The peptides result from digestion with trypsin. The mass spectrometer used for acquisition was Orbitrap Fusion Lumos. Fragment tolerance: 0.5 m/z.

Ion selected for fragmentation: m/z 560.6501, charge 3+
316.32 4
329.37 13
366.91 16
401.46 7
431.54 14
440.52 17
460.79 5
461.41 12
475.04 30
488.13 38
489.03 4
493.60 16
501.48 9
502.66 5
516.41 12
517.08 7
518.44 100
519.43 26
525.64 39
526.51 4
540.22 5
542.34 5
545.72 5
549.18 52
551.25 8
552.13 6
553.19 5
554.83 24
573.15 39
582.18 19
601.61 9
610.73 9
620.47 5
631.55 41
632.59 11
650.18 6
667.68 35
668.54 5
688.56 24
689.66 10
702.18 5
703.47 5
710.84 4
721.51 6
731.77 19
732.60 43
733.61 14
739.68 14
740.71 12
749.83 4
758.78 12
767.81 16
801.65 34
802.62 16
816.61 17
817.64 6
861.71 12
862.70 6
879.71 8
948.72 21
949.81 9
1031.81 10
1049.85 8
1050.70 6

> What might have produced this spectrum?
SLKPFDLFTIGNSIK
Estimated confidence: secure, 99%

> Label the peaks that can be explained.
316.32: y_6++
329.37: b_3
366.91: y_7++
401.46: b_7++
431.54: y_8-H2O++
440.52: y_8++
461.41: y_4
475.04: b_8++
488.13: y_9-H2O++ or y_13-H2O+++
516.41: b_9-H2O++
518.44: y_5
519.43: y_5 M+1
525.64: b_9++
573.15: b_10-H2O++
582.18: b_10++
601.61: b_11-H2O++
610.73: b_11++
631.55: y_6
632.59: y_6 M+1
667.68: b_12++
688.56: b_6
689.66: b_6 M+1
732.60: y_7
733.61: y_7 M+1
758.78: b_14-H2O++
767.81: b_14++
801.65: b_7
802.62: b_7 M+1
879.71: y_8
948.72: b_8
949.81: b_8 M+1
1049.85: b_9
1050.70: b_9 M+1

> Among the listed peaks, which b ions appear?
b3, b6, b7, b8, b9, b10, b11, b12 and b14.

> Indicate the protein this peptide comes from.
pyruvate dehydrogenase (acetyl-transferring) (SELMODRAFT_446265, D8SPZ2), residues 308 to 322 (not unique: other genes encoding it, 4).